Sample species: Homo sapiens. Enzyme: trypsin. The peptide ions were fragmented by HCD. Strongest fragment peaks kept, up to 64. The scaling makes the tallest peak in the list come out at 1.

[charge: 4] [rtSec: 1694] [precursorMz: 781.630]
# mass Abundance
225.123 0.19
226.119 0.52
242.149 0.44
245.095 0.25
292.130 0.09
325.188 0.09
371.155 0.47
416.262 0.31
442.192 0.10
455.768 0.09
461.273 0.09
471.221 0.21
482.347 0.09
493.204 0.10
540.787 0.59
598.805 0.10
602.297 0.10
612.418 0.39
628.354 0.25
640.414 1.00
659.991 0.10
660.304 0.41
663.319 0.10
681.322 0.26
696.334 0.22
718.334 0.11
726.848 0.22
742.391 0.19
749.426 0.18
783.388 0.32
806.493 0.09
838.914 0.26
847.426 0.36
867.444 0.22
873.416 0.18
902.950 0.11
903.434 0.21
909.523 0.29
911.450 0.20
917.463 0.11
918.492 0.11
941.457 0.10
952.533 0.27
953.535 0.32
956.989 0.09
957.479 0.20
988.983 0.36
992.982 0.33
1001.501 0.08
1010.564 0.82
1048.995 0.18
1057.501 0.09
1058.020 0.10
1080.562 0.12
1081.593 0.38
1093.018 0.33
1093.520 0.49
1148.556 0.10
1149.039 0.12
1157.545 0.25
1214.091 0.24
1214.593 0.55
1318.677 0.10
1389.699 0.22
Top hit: LQNDPQLEAEYQQLQEDHQRQDQLR isolated at M+1
Conf.: 0.90
Calculated monoisotopic mass: 3121.4813 Da; Protein match: Periplakin (PPL, O60437); Residues: 1060-1084; Protein's organism: Homo sapiens; Measured neutral mass: 3122.491 Da (M+1 peak); Order taken from the database: L1-Q2, N3-D4, P5-Q6, Q15-D17, H18-D22, Q23-R25
Matched peaks:
ion	m/z
b2-NH3	225.12
b2	242.15
y3	416.26
b4	471.22
y8++	540.79
b6	696.33
y11-NH3++	718.33
y11++	726.85
y12++	783.39
y13-NH3++	838.91
y13++	847.43
y14-NH3++	902.95
y14++	911.45
y15++	992.98
y16-NH3++	1049.00
y16++	1057.50
y8	1080.56
y17++	1093.02
y17++ iso1	1093.52
y18-H2O++	1148.56
y18-NH3++	1149.04
y18++	1157.55
y19++	1214.09
y19++ iso1	1214.59